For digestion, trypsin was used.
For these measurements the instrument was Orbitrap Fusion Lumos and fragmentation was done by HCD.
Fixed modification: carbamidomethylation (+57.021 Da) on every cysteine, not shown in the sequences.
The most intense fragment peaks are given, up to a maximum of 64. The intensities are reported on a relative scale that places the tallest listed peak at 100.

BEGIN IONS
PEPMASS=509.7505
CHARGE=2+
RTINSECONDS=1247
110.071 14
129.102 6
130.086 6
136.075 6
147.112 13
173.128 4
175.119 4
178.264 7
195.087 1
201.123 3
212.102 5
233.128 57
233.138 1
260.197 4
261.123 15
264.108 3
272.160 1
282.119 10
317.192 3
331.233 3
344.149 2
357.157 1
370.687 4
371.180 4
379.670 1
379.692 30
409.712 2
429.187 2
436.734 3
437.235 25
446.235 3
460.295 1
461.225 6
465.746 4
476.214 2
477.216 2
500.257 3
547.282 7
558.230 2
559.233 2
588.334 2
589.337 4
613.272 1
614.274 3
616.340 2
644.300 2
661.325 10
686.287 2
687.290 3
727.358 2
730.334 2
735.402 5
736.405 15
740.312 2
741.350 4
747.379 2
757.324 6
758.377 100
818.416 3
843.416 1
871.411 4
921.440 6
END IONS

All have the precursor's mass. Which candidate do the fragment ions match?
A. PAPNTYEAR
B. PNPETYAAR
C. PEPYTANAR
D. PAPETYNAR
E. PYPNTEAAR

Candidate E.

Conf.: very high
Fragment annotation:
- immonium Y, 136.08
- y1, 175.12
- int. PN, 212.10
- a2, 233.13
- b2, 261.12
- y3, 317.19
- y7-H2O^2+, 370.69
- y7-NH3^2+, 371.18
- y7^2+, 379.69
- y4, 446.24
- y8^2+, 461.23
- int. YPNT, 476.21
- y5, 547.28
- y6-NH3, 644.30
- y6, 661.33
- y7-NH3, 741.35
- y7, 758.38
- y8, 921.44